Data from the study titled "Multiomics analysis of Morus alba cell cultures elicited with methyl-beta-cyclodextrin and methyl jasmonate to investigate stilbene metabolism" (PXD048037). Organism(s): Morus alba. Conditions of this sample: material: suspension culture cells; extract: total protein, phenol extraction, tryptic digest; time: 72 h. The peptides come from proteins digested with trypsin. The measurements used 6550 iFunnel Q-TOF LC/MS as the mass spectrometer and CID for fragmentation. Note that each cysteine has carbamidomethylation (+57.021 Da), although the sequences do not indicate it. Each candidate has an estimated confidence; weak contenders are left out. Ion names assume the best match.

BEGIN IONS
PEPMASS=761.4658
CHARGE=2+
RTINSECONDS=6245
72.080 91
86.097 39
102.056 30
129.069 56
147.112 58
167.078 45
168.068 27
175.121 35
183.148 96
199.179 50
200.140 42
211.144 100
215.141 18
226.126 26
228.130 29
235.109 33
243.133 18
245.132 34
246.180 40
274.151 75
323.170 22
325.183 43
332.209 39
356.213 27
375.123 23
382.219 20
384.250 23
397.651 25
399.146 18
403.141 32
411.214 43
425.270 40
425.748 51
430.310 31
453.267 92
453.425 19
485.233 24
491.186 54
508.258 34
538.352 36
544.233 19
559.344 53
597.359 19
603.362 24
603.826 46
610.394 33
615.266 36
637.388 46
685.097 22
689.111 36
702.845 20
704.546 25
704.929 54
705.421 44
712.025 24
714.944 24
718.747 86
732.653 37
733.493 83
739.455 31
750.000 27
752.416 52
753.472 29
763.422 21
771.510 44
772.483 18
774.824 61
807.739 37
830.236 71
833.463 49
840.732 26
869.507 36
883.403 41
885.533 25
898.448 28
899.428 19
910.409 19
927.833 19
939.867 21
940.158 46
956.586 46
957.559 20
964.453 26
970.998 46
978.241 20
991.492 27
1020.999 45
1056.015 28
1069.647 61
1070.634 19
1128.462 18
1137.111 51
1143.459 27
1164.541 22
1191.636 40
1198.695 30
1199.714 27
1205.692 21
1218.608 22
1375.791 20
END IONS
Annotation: 211.144 is b2, 183.148 is a2, 453.267 is b4, 72.080 is V immonium, 1069.647 is y10, 147.112 is y1, 704.929 is y13++, 559.344 is y5, 956.586 is y9, 637.388 is b6, 771.510 is y7, 246.180 is y2, 425.270 is a4, 86.097 is L/I immonium, 430.310 is y4, 1198.695 is y11, 753.472 is y7-H2O, 356.213 is internal IEL, 885.533 is y8, 1205.692 is b11, 1375.791 is b13
Potential peptides:
1. LPIELANLVEIAVK	99%
Modifications: none
Theoretical neutral mass: 1520.9178 Da
Mass error: -0.5 ppm
Explained intensity: 28%
Cleavages seen: 12 of 13
Order taken from the database: L8-V9